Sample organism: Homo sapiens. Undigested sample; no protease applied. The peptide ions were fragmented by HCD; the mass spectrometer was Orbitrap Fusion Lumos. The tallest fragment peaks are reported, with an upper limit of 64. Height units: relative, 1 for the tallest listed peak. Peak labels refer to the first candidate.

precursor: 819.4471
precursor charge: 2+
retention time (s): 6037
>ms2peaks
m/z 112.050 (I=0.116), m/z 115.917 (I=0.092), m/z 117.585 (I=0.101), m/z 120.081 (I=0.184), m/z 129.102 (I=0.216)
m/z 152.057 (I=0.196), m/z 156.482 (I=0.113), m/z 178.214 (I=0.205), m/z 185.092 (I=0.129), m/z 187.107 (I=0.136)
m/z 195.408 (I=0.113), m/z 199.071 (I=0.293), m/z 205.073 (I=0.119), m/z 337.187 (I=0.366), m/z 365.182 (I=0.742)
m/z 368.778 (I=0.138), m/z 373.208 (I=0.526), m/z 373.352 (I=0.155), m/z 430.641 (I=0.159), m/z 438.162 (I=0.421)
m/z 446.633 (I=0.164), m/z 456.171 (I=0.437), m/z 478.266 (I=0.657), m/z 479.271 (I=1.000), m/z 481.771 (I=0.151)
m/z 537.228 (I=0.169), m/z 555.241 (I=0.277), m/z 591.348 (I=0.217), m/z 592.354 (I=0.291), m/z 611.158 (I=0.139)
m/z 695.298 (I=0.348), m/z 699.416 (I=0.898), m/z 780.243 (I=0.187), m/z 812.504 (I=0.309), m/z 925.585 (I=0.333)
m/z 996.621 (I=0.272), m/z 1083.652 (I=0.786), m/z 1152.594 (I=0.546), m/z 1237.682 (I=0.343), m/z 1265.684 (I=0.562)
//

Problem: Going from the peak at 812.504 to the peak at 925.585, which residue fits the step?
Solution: The match is leucine or isoleucine (L/I): gap 113.081, residue mass 113.084.

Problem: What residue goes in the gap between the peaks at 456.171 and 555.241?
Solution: Gap 99.070: valine (V), residue mass 99.068.

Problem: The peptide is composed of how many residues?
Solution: It contains 17 residues.

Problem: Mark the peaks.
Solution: 185.092 internal PS; 187.107 internal VS; 373.208 y4; 438.162 b5-H2O; 456.171 b5; 537.228 b6-H2O; 555.241 b6; 695.298 b8-H2O; 699.416 y7; 812.504 y8; 925.585 y9; 996.621 y10; 1083.652 y11; 1152.594 b12; 1237.682 a13; 1265.684 b13

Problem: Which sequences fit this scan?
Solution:
1) (pyro)-QAGSEVSALLGRIPSAV, 99%

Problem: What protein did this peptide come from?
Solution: ATP synthase F(1) complex subunit beta, mitochondrial (ATP5F1B, P06576), residues 313 to 329.

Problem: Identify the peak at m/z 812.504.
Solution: m/z: 812.504 | Ion: y8 | Description: the last 8 residues (LGRIPSAV), charge 1+